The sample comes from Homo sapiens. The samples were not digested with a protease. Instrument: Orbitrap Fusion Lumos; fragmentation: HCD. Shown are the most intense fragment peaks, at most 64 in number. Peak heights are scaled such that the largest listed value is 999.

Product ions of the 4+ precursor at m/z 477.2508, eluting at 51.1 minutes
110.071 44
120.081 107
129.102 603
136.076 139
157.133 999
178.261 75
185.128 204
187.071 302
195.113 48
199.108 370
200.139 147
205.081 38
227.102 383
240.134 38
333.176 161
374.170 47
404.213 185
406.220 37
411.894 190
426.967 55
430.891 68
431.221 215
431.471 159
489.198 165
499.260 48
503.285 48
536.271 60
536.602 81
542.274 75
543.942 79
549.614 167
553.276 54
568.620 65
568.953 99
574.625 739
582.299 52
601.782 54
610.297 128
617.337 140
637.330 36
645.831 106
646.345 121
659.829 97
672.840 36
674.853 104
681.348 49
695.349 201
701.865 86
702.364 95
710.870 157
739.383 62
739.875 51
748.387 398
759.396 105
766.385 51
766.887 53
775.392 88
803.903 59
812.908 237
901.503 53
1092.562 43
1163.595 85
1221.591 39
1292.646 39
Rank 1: ALPEFDGKRFQNVAKEG
Estimated probability: 0.99
Alternatives: none found
Modified residues: none
Calculated mass: 1904.9745 Da
Assignments:
110.071 44 ?
120.081 107 immonium F
129.102 603 ?
136.076 139 ?
157.133 999 a2
178.261 75 ?
185.128 204 b2
187.071 302 y2-H2O
195.113 48 ?
199.108 370 int. PE-CO
200.139 147 int. AK
205.081 38 y2
227.102 383 int. PE
240.134 38 ?
333.176 161 y3
374.170 47 int. PEF
404.213 185 y4
406.220 37 ?
411.894 190 y11^3+
426.967 55 ?
430.891 68 ?
431.221 215 y15^4+
431.471 159 y15^4+ 13C
489.198 165 int. PEFD
499.260 48 y13^3+
503.285 48 y5
536.271 60 ?
536.602 81 ?
542.274 75 y14^3+
543.942 79 ?
549.614 167 ?
553.276 54 ?
568.620 65 ?
568.953 99 ?
574.625 739 y15^3+
582.299 52 ?
601.782 54 ?
610.297 128 ?
617.337 140 ?
637.330 36 ?
645.831 106 ?
646.345 121 ?
659.829 97 ?
672.840 36 ?
674.853 104 y12^2+
681.348 49 ?
695.349 201 ?
701.865 86 ?
702.364 95 b12^2+
710.870 157 ?
739.383 62 y13-H2O^2+
739.875 51 y13-NH3^2+
748.387 398 y13^2+
759.396 105 ?
766.385 51 ?
766.887 53 ?
775.392 88 ?
803.903 59 y14-H2O^2+
812.908 237 y14^2+
901.503 53 ?
1092.562 43 ?
1163.595 85 ?
1221.591 39 ?
1292.646 39 ?